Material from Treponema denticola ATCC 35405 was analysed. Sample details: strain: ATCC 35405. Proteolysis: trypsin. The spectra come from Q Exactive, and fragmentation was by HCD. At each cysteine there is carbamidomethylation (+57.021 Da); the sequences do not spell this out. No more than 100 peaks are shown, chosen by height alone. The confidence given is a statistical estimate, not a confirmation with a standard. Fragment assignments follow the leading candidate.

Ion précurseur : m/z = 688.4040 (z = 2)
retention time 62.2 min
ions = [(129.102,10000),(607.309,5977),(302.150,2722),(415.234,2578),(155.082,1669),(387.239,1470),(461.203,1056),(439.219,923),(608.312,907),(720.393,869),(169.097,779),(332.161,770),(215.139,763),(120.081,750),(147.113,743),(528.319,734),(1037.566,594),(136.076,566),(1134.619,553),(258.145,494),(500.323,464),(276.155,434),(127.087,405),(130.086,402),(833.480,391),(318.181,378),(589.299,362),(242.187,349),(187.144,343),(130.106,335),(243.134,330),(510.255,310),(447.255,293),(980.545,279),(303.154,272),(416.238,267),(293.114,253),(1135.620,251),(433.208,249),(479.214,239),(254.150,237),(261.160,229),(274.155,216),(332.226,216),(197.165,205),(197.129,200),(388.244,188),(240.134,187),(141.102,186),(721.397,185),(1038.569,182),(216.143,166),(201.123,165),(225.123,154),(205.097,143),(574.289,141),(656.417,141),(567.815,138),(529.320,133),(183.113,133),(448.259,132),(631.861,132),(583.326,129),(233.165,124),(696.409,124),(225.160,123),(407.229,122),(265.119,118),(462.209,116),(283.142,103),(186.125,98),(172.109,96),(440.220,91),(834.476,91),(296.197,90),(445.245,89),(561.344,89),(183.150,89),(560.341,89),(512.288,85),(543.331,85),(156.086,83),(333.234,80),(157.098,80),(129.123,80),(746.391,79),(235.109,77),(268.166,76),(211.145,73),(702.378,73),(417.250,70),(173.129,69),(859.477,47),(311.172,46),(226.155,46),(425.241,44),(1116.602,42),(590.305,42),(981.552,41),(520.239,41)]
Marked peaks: 147.113 y1 +K; 276.155 y2 +E; 439.219 y3 +Y; 510.255 y4 +A; 607.309 y5 +P; 720.393 y6 +I; 833.480 y7 +L; 980.545 y8 +F; 1037.566 y9 +G; 1134.619 y10 +P; 567.815 y10^2+; 631.861 y11^2+ +K; 242.187 b2 +IK; 543.331 b5 +PGF; 656.417 b6 +L; 129.102 y1-18; 130.086 y1-17; 258.145 y2-18; 589.299 y5-18; 702.378 y6-18; 1116.602 y10-18; 225.160 b2-17; 302.150 internal PGF; 318.181 internal GFL; 332.161 internal PAY; 415.234 internal PGFL; 445.245 internal IPAY; 461.203 internal PAYE; 528.319 internal PGFLI; 120.081 imm(F); 136.076 imm(Y); 130.106 y1-18 isotope; 303.154 internal PGF isotope; 416.238 internal PGFL isotope; 440.220 y3 isotope; 462.209 internal PAYE isotope; 529.320 internal PGFLI isotope; 590.305 y5-18 isotope; 608.312 y5 isotope; 721.397 y6 isotope; 834.476 y7 isotope; 981.552 y8 isotope; 1038.569 y9 isotope; 1135.620 y10 isotope
Peptide: IKPGFLIPAYEK
Certainty: confident
Other possibilities: nothing close
Bond coverage: 11 of 11 | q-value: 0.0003 | Protein match: Flagellar filament outer layer protein (flaA, Q73M00) | Location: 133-144 | Taxon: Treponema denticola | Stretches of unproven order: none